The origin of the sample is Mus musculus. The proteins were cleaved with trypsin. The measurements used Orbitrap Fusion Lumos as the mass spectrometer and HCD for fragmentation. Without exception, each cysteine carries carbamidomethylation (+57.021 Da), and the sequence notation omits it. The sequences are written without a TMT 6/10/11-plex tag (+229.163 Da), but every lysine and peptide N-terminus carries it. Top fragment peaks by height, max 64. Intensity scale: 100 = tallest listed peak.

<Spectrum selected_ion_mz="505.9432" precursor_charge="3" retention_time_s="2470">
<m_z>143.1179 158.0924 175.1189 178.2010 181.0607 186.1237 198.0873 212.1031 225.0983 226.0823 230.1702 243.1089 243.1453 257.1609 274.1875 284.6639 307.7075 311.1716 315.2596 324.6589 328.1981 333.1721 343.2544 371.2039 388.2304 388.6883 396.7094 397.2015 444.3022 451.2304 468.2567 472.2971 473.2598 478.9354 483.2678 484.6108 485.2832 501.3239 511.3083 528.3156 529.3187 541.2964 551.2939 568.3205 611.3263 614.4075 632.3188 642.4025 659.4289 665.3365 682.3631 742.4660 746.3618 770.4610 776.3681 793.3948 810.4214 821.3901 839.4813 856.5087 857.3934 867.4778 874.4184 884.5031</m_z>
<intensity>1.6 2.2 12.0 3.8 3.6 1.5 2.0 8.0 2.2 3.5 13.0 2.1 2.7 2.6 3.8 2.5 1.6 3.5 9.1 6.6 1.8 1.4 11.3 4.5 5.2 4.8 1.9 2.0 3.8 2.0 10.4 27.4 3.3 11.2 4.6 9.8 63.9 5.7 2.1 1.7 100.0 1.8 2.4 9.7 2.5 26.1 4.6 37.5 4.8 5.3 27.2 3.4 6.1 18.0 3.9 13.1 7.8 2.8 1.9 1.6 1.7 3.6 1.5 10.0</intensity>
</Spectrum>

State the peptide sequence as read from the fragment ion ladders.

Precursor (3+) at m/z 505.9432: neutral mass 1514.808 Da.

For the y series, read from the C-terminus and start from water plus a proton (19.018):
y1 175.1189: +156.1011 = R
y2 274.1875: +99.0686 = V
y3 388.2304: +114.0429 = N
y4 485.2832: +97.0528 = P
y5 632.3188: +147.0356 = M(+15.99)
y6 746.3618: +114.0430 = N
y7 874.4184: +128.0566 = Q
Remaining mass between the last y ion and MH+: 641.40 = an open gap

Beginning at a proton (1.007), read the b ions from the N-terminus:
b1 343.2544: +342.2471 = L/I with the terminal +229.16
b2 472.2971: +129.0427 = E
b3 529.3187: +57.0216 = G
b4 642.4025: +113.0838 = L/I
b5 770.4610: +128.0585 = Q
b6 884.5031: +114.0421 = N

IEGIQNM(ox)PNVR matches; calculated mass 1514.808 Da. Note that the steps do not separate L from I.

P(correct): 99%
Labelled peaks:
y1 175.1189
y2 274.1875
y3 388.2304
y4 485.2832
y4 2+ 243.1453
y5 632.3188
y6 746.3618
y7 874.4184
b1 343.2544
b2 472.2971
b3 529.3187
b4 642.4025
b5 770.4610
b6 884.5031
y1-NH3 158.0924
y2-NH3 257.1609
y3-NH3 371.2039
y4-NH3 468.2567
y5-CH4SO 568.3205
y6-CH4SO 682.3631
y7-CH4SO 810.4214
y7-NH3 857.3934
b3-H2O 511.3083
b6-NH3 867.4778
a1 315.2596
a2 444.3022
a3 501.3239
a4 614.4075
a5 742.4660
a6 856.5087
parent-CH4SO 3+ 484.6108
internal PN 212.1031
internal QN 243.1089
internal PNV 311.1716
tag ion 230.1702